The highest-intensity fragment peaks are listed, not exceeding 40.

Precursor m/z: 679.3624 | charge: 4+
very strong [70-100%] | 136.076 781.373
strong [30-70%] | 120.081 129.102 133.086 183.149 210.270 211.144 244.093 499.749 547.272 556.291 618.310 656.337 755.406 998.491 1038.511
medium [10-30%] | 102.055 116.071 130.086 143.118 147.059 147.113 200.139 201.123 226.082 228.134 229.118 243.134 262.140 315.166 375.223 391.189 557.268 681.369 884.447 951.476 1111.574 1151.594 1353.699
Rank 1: RVGDEVVENLIEPLLSGIYAGDIDK
Est. probability: 0.99
Alternatives: nothing close
Elemental formula: C120H196N30O41 | Cleavages seen: 16 of 24 | Protein match: Coproporphyrinogen III oxidase (cgoX, P32397) | Position in protein: 159-183 | Protein's organism: Bacillus subtilis
Annotation: E immonium 102.055, b2-NH3++ 120.081, y1-H2O 129.102, y1-NH3 130.086, Y immonium 136.076, y1 147.113, internal-PL-CO 183.149, internal-NL-CO 200.139, internal-LS 201.123, internal-PL 211.144, internal-EN-H2O 226.082, internal-NL 228.134, internal-EV 229.118, internal-IE 243.134, internal-EN 244.093, y2 262.140, y3 375.223, y7++ 391.189, b9++ 499.749, y5 547.272, b10++ 556.291, b5 557.268, y6 618.310, b6 656.337, y13++ 681.369, b7 755.406, y7 781.373, b8 884.447, y9 951.476, b9 998.491, y10 1038.511, b10 1111.574, y11 1151.594, b12 1353.699

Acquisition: Source organism: Bacillus subtilis subsp. subtilis str. 168. Recorded for this sample: strain: 168; material: cell debris (insoluble fraction); treatment: in-cell crosslinking with DSSO; fraction: SCX 5, SEC 7. The protease used was trypsin. These spectra were measured on Q Exactive HF.